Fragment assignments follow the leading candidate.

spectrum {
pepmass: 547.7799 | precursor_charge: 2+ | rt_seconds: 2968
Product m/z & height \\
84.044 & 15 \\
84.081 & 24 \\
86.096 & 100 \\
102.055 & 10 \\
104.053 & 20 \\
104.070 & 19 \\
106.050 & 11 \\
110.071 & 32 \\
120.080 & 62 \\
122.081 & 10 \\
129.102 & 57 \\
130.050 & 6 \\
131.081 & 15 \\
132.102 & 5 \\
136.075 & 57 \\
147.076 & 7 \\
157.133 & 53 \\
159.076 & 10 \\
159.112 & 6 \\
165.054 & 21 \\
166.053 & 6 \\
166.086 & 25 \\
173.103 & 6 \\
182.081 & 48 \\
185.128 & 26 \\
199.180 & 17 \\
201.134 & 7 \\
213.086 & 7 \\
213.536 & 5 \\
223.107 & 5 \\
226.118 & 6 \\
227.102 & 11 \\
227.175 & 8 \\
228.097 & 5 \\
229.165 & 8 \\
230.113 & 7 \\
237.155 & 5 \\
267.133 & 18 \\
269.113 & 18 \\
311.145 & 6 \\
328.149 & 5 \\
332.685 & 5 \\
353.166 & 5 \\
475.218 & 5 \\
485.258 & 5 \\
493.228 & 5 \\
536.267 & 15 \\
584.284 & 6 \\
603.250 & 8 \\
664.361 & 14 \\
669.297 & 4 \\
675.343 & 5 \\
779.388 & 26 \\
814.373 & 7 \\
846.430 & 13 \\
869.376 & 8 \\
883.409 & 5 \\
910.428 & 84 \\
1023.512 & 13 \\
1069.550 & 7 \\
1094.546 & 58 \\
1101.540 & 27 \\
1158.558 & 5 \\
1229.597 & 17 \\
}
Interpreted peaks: y4 = 536.267 | y5 +K = 664.361 | y5^2 = 332.685 | y6 +D = 779.388 | y7 +M = 910.428 | y8 +I = 1023.512 | b2 +AI = 185.128 | b7 = 846.430 | a2 = 157.133 | precursor = 1094.546 | imm K-NH3 = 84.081 | imm L/I = 86.096 | imm M = 104.053
Top hit: AIMDKMRVM
Assignment confidence: 99%
Mods: none | Elemental formula: C45H83N13O12S3 | Calculated mass: 1093.5446 Da | Error: +0.6 ppm | Matched intensity: 40% | Taxon: Homo sapiens | Precursor neutral mass: 1093.545 Da | Stretches of unproven order: M6-R7, V8-M9

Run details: Organisms in this study: Homo sapiens and Human immunodeficiency virus 1. Sample details: strain: CD4.221-C*12:02; material: B lymphoblastoid cells; treatment: HIV-1 NL4-3 infection; genotype: virus wild type; time: 3 days post infection; extract: HLA class I peptides (W6/32 immunoprecipitation); fraction: odd fraction pool. Protease digestion: not performed. Acquisition instrument: Q Exactive HF.